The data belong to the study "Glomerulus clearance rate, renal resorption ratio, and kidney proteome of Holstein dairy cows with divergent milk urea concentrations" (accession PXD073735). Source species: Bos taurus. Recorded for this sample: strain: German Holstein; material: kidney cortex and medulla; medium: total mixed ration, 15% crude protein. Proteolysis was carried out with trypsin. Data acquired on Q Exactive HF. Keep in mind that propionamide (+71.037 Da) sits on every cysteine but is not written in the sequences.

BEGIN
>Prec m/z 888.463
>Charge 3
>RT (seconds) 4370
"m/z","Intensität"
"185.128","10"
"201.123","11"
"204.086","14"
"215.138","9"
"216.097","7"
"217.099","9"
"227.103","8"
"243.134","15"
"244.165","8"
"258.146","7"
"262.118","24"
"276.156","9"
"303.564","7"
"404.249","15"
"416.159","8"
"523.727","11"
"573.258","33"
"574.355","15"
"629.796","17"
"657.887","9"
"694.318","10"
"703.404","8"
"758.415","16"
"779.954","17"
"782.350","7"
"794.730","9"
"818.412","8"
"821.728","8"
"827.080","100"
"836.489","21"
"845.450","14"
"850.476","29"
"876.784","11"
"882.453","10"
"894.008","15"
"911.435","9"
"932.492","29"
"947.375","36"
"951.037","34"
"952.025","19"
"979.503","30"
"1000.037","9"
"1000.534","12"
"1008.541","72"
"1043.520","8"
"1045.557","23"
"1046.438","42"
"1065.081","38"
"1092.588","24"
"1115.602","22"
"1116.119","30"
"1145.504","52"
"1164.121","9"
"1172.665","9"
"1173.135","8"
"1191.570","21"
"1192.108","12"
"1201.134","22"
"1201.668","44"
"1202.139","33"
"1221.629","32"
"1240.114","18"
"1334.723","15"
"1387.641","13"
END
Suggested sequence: IAPPGNYDTSDVVLELEFEGIKEK
P(correct): 90%
Other possibilities: n/a
Elemental formula: C120H187N27O41
Intensity explained: 30%
Species: Bos taurus
Residues the ladder does not order: I1-A2, P4-V13, G20-I21, E23-K24
Explained peaks:
- 185.13: b2+
- 258.15: y2-H2O+
- 276.16: y2+
- 404.25: y3+
- 574.36: y5+
- 703.40: y6+
- 758.42: y13-NH3++
- 794.73: y21+++
- 827.08: y22+++
- 850.48: y7+
- 882.45: p-H2O+++
- 911.44: b9-H2O+
- 979.50: y8+
- 1092.59: y9+
- 1191.57: y21++
- 1221.63: y10+
- 1240.11: y22++
- 1334.72: y11+